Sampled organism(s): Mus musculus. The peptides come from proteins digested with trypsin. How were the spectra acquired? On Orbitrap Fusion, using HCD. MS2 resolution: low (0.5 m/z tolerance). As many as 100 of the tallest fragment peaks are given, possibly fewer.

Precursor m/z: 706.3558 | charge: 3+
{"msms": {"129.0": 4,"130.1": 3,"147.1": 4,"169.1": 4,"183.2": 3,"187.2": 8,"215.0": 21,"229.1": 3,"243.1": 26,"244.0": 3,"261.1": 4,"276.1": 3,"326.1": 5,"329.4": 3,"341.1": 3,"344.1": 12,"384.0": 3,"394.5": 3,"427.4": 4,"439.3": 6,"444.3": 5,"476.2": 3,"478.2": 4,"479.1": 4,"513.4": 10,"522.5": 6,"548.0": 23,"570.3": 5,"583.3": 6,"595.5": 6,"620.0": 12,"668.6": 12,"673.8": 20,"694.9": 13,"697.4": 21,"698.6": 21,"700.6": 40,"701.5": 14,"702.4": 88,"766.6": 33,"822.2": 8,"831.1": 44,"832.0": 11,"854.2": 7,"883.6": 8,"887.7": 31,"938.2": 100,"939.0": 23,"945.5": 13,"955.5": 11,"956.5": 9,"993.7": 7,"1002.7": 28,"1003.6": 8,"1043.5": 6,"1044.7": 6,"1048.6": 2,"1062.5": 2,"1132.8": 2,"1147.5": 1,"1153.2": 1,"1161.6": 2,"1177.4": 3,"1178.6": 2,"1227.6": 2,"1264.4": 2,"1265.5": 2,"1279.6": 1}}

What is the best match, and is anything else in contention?
LETLEQENSELERENRK (0.99)

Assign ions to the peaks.
| m/z | ion |
|---|---|
| 129.0 | y1-H2O+ |
| 147.1 | y1+ |
| 215.0 | a2+ |
| 243.1 | b2+ |
| 326.1 | b3-H2O+ |
| 344.1 | b3+ |
| 439.3 | b4-H2O+ |
| 668.6 | y16+++ |
| 697.4 | b6-NH3+ |
| 700.6 | parent-H2O+++ |
| 702.4 | y5+ or y11++ |
| 766.6 | y12++ |
| 831.1 | y13++ |
| 887.7 | y14++ |
| 938.2 | y15++ |
| 1002.7 | y16++ |